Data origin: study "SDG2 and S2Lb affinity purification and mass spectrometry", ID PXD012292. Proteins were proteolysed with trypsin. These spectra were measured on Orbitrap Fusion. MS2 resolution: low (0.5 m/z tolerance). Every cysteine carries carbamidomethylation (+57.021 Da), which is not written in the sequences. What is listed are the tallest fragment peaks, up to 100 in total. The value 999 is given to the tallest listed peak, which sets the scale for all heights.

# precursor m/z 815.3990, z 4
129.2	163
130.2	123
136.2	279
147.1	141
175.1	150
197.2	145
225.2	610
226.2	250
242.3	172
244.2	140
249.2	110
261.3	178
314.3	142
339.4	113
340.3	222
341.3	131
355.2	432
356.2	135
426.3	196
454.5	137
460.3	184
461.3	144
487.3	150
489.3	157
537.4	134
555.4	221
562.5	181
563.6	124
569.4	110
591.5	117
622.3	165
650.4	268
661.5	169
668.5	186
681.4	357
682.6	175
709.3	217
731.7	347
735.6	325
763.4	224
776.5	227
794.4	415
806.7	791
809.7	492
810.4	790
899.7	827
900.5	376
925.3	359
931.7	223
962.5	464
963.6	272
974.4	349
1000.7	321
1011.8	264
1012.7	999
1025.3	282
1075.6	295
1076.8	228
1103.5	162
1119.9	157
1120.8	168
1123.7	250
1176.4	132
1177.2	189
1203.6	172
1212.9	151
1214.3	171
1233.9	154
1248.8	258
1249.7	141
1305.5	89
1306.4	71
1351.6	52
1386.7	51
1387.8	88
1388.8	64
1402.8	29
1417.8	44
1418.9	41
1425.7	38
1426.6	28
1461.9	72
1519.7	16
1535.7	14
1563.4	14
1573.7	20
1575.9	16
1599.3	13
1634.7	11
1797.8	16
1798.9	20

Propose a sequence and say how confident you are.
SHDFYIAGESYAGHYVPQLSELIYKENK (prob. 0.99)

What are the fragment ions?
y1 147.1
y2 261.3
y5 681.4
y6 794.4
y7^2 454.5
y9 1123.7
y9^2 562.5
y12 1461.9
y12^2 731.7
y19^2 1119.9
y22^2 1248.8
y23^2 1305.5
y24^2 1386.7
b2 225.2
b3 340.3
b4 487.3
b5 650.4
b6 763.4
b14 1535.7
b16 1797.8
b16^2 899.7
y1-H2O 129.2
y6-H2O 776.5
a2 197.2
y2-NH3 or b4^2 244.2
imm. Y 136.2
y5 iso1 682.6
b16 iso1 1798.9